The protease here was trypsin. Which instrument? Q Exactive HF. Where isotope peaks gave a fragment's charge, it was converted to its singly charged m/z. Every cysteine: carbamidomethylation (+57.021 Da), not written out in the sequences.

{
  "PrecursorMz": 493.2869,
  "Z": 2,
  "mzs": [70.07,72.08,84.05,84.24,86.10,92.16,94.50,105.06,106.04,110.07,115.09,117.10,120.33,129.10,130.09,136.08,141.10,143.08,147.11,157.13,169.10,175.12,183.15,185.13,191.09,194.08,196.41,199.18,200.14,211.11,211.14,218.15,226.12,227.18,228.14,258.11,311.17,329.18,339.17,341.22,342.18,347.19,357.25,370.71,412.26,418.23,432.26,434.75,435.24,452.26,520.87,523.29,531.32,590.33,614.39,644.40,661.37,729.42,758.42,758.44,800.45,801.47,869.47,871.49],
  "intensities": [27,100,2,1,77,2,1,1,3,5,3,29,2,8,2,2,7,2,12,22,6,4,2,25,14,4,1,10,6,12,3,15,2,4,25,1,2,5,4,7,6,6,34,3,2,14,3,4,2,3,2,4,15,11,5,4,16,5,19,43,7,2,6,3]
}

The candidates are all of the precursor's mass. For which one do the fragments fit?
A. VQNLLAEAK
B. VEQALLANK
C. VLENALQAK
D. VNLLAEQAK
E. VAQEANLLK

VQNLLAEAK (A).

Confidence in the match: 99%
Assigned peaks: 72.08 (Imm-V) | 84.05 (Imm-E-H2O) | 86.10 (Imm-L/I) | 129.10 (y1-H2O) | 130.09 (y1-NH3) | 147.11 (y1) | 157.13 (int(LA-CO)) | 185.13 (int(LA)) | 199.18 (int(LL-CO)) | 200.14 (a2) | 211.11 (b2-NH3) | 218.15 (y2) | 227.18 (int(LL)) | 228.14 (b2) | 329.18 (y3-H2O) | 341.22 (int(NLL)) | 342.18 (b3) | 347.19 (y3) | 412.26 (int(NLLA)) | 418.23 (y4) | 434.75 (y8-H2O^2) | 435.24 (y8-NH3^2) | 531.32 (y5) | 644.40 (y6) | 869.47 (y8-NH3)